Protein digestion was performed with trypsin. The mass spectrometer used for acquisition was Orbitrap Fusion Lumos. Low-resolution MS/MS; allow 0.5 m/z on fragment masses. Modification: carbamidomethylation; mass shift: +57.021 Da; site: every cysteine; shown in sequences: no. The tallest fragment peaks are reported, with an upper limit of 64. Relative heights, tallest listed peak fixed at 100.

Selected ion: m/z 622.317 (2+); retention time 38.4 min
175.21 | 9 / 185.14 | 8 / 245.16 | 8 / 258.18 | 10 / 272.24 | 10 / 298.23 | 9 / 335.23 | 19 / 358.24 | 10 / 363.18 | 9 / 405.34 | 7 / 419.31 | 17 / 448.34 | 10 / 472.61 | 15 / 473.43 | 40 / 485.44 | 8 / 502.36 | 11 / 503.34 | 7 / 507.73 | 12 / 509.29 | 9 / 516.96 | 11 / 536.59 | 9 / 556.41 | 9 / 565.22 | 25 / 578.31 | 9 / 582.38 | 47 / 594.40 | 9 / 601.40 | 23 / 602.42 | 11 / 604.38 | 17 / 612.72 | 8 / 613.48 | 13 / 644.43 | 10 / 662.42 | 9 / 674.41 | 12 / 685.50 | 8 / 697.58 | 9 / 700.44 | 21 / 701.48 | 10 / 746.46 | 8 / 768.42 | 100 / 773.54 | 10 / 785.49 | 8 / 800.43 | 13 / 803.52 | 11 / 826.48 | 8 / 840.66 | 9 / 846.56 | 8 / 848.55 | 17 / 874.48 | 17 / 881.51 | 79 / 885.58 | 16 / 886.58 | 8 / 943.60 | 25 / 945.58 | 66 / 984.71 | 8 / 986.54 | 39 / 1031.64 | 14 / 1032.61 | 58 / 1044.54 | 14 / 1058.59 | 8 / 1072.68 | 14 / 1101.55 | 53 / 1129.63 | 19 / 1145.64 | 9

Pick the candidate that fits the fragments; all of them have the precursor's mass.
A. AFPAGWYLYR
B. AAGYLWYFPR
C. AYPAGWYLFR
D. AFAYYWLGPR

Answer: B
Matched b and y fragment ions: 2 for A, 10 for B, 1 for C and 2 for D.

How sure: 99%
Assigned peaks:
175.21	y_1
272.24	y_2
419.31	y_3
582.38	y_4
768.42	y_5
881.51	y_6
1044.54	y_7
1101.55	y_8
363.18	b_4
662.42	b_6
644.43	b_6-H2O
335.23	a_4
613.48	precursor-H2O++